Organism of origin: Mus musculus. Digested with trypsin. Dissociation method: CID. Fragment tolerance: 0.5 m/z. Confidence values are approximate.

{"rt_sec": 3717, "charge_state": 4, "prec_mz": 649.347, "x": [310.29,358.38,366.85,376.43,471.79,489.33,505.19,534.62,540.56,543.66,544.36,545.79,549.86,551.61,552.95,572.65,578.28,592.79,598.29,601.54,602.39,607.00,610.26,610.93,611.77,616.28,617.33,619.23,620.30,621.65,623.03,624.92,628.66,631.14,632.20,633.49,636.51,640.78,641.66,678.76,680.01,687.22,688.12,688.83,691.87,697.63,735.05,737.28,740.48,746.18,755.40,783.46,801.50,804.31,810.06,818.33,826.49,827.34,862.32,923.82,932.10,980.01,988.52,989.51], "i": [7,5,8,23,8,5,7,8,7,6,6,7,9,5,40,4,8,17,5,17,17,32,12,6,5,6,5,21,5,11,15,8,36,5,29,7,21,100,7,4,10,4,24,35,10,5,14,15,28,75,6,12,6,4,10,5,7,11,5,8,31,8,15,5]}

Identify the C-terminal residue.
Lysine, i.e. K.

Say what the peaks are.
471.79 y6++ | 549.86 y7++ | 552.95 b8++ | 607.00 y8++ | 610.26 b9++ | 619.23 y3 | 620.30 y3 iso1 | 632.20 b4 | 688.83 y9++ | 691.87 b10++ | 746.18 y10++ | 810.06 y11++ | 827.34 y5-H2O or b12++ | 862.32 b6 | 932.10 b14++ | 988.52 b15++

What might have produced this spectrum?
1. [TMT6plex]-VFGVDDNQDYNRPIINEK[TMT6plex] (high)

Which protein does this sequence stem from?
Centrosomal protein of 170 kDa (Cep170, Q6A065), residues 520 to 537.

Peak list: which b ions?
b4, b6, b8, b9, b10, b14 and b15.

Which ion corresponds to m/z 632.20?
The signal at m/z 632.20 is annotated b4: the first 4 residues (VFGV), charge 1+.